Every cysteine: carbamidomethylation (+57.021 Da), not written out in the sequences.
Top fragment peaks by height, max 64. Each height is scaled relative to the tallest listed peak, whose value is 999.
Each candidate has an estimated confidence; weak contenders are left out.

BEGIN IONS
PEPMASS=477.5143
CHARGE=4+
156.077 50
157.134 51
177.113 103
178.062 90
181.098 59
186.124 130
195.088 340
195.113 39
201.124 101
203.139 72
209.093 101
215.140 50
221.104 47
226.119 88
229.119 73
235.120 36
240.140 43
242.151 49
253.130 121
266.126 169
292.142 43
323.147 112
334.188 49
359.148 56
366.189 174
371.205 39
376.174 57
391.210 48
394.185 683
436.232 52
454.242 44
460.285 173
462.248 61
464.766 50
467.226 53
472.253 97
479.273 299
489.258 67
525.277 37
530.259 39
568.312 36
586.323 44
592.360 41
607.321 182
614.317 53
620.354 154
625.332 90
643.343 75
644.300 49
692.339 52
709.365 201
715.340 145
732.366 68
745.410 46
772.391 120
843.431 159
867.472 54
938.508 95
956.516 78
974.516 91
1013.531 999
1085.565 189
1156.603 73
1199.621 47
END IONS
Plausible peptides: {"GHAGAIIAGGKGTAGDKIEAL": "90%"}
Modified residues: none | Elemental formula: C82H139N25O27 | Backbone bonds with an ion: 8 of 20 | Organism: Caenorhabditis elegans | Neutral mass: 1906.028 Da | Peptide ends: one end was not made by the enzyme | Stretches of unproven order: G1-H2, A8-K11, G12-A14, G15-E19, A20-L21
Fragment ions:
* 195.088 = b2
* 203.139 = y2
* 242.151 = GAI internal
* 266.126 = b3
* 323.147 = b4
* 366.189 = a5
* 376.174 = b5-H2O
* 394.185 = b5
* 489.258 = b6-H2O
* 592.360 = a7
* 620.354 = b7
* 745.410 = y7
* 956.516 = y10-H2O
* 974.516 = y10
* 1199.621 = y13-NH3

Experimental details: Sample from Caenorhabditis elegans. Experimental condition: strain: syp-4::ha(ie29); gfp::cosa-1(meIs8); genotype: HA-tagged SYP-4, GFP-tagged COSA-1; material: meiotic nuclei from germline; time: young adult (48 hours after L1); medium: peptone-enriched nematode growth medium with E. coli OP50; treatment: bait: anti-HA antibody (SYP-4::HA); extract: anti-HA immunoprecipitation, in-gel digestion. The proteins were cleaved with chymotrypsin.